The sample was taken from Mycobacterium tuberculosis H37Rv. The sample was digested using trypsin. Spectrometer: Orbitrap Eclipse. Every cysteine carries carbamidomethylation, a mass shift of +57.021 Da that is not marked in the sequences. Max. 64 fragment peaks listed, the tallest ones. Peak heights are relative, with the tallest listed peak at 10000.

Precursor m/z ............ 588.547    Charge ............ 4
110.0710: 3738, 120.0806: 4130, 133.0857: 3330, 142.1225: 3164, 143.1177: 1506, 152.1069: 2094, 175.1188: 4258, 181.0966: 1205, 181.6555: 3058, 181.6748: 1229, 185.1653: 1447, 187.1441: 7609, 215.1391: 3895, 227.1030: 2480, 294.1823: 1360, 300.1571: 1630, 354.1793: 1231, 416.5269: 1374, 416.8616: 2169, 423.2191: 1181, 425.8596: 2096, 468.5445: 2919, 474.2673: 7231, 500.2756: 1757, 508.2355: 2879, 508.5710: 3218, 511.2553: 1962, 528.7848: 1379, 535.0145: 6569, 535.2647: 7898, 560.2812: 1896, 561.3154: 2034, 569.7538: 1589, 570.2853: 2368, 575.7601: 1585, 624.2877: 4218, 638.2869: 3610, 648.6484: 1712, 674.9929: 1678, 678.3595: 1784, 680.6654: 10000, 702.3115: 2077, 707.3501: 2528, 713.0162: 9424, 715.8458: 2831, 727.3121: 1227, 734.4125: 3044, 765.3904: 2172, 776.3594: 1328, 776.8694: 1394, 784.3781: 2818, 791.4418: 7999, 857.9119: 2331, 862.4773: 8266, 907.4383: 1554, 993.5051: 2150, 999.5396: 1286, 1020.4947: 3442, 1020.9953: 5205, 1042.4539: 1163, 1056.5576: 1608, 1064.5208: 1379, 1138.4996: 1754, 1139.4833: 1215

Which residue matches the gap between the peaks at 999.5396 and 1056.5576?
The distance between the peaks is 57.0180, which fits the residue mass of glycine (G), 57.0215.

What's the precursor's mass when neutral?
The m/z less the proton mass (1.00728), all multiplied by 4, is 2350.159 Da.

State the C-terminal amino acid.
Arginine (R).

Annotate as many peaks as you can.
- immonium H, 110.0710
- immonium F, 120.0806
- y1, 175.1188
- a2, 187.1441
- b2, 215.1391
- int(PE), 227.1030
- y5 2+, 294.1823
- int(GIE), 300.1571
- y4, 474.2673
- y9 2+, 500.2756
- y10 2+, 528.7848
- y19 4+, 535.0145
- y19 4+ M+1, 535.2647
- y18 3+, 680.6654
- int(PPEVFH), 707.3501
- y19 3+, 713.0162
- y13 2+, 715.8458
- y6, 734.4125
- y14 2+, 784.3781
- y7, 791.4418
- y15 2+, 857.9119
- y8, 862.4773
- y16 2+, 907.4383
- y9, 999.5396
- y18 2+, 1020.4947
- y18 2+ M+1, 1020.9953
- y10, 1056.5576

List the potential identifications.
#1 LTPPEVFHMNEGHAGFLGIER, 0.99